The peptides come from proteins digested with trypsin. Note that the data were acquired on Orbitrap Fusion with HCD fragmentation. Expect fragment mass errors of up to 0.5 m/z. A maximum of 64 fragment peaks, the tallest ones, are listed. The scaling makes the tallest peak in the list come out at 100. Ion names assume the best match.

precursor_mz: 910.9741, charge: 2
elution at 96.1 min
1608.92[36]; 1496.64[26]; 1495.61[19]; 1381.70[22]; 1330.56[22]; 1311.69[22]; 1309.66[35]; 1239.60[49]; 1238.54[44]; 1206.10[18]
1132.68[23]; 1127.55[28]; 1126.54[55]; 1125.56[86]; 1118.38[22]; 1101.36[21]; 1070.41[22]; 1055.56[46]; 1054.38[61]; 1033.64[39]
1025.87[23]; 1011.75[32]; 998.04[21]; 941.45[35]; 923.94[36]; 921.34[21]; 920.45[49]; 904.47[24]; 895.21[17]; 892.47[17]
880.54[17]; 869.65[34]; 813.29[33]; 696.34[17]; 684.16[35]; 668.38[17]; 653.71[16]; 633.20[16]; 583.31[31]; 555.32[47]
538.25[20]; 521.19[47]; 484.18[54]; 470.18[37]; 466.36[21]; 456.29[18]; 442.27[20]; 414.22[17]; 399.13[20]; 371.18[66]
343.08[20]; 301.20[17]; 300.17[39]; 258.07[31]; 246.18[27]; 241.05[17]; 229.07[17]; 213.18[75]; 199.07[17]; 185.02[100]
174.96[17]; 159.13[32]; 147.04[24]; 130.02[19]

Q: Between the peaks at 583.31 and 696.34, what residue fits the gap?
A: A difference of 113.03 is observed; it matches leucine or isoleucine (L/I), residue mass 113.08.

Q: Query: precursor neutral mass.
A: The value is 1819.934 Da, the product of (m/z − 1.00728) and 2.

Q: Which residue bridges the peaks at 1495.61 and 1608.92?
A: For a gap of 113.31, the match is leucine or isoleucine (L/I), with residue mass 113.08.

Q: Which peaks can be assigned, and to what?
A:
147.04  y1 +K
246.18  y2 +V
521.19  y5 +GCD
684.16  y6 +Y
813.29  y7 +E
941.45  y8 +Q
1054.38  y9 +L
1125.56  y10 +A
1238.54  y11 +L
1309.66  y12 +A
1495.61  y14 +DA
1608.92  y15 +L
213.18  b2 +LV
583.31  b6
696.34  b7 +L
880.54  b9 +AL
130.02  y1-NH3
229.07  y2-NH3
343.08  y3-H2O
185.02  a2
555.32  a6
668.38  a7
1055.56  y9 iso1
1126.54  y10 iso1

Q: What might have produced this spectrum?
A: LVLDAALALQEYGCDVK (0.99)